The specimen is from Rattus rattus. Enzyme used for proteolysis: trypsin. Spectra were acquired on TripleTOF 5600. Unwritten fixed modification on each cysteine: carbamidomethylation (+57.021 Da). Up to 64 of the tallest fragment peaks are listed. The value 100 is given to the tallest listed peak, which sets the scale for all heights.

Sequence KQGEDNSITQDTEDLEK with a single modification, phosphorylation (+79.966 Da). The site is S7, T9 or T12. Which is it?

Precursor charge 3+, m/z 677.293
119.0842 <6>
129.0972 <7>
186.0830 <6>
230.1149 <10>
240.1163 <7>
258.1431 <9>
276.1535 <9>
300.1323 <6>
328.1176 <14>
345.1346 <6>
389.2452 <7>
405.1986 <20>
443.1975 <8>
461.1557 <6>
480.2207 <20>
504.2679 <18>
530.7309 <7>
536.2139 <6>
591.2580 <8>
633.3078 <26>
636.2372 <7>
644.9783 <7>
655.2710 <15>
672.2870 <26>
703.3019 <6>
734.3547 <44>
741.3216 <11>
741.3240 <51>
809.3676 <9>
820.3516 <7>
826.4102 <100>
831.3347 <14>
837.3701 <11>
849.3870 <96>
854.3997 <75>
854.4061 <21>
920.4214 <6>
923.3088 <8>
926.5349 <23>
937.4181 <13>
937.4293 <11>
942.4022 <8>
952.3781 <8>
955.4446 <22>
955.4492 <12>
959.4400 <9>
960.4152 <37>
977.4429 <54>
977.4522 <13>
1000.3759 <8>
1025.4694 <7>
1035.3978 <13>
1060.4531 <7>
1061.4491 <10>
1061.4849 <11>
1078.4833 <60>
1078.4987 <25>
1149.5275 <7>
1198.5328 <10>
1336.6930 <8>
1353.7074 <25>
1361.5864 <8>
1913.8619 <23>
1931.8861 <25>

Agreement with b8 at 952.3781 and y9 at 1078.4833 is found for S7 but not for T9. The modification must be on S7, not on T12, to fit y7 at 849.3870, y8 at 977.4429 and y9 at 1078.4833. The answer is S7, corresponding to KQGEDNS[+79.9663]ITQDTEDLEK.

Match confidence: almost certain, 99%
Ion assignments:
mz,ion
230.1149,internal-TQ
258.1431,y2-H2O
276.1535,y2
389.2452,y3
480.2207,y8-H2O^2
504.2679,y4
633.3078,y5
655.2710,b6-NH3
672.2870,b6
734.3547,y6
741.3216,b7-H3PO4
849.3870,y7
854.3997,b8-H3PO4
952.3781,b8
955.4492,b9-H3PO4
959.4400,y8-H2O
960.4152,y8-NH3
977.4429,y8
1035.3978,b9-H2O
1061.4491,y9-NH3
1078.4833,y9
1198.5328,b11-H3PO4